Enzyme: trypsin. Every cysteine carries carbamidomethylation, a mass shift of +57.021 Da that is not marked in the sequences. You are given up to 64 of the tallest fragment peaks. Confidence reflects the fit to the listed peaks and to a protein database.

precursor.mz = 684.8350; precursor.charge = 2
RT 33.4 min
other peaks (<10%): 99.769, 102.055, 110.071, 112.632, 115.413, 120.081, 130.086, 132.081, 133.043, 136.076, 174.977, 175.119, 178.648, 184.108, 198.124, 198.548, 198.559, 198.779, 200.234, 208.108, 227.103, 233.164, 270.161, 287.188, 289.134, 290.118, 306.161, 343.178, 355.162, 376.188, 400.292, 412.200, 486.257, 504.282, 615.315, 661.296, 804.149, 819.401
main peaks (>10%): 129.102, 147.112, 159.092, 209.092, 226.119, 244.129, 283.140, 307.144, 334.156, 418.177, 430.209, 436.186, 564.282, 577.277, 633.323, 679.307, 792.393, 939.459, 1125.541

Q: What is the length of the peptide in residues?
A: Residues: 10.

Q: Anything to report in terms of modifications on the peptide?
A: No, there is none to report.

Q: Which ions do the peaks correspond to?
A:
y1: 147.112
y2: 307.144
y3: 436.186
y4: 564.282
y5: 679.307
y6: 792.393
y7: 939.459
y8: 1125.541
b2: 244.129
b3: 430.209
b4: 577.277
y1-H2O: 129.102
y1-NH3: 130.086
y2-H2O: 289.134
y2-NH3: 290.118
y3-H2O: 418.177
y5-H2O: 661.296
b2-H2O: 226.119
b2-NH3: 227.103
b3-H2O: 412.200
int(WF-CO): 306.161
int(WF): 334.156
int(FID): 376.188
int(IDKE): 486.257
int(FIDK): 504.282
Imm-E: 102.055
Imm-F: 120.081
Imm-C(cam): 133.043
Imm-W: 159.092

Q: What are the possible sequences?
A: DKWFIDKECK
Est. probability: 99%
Lower-ranked matches: none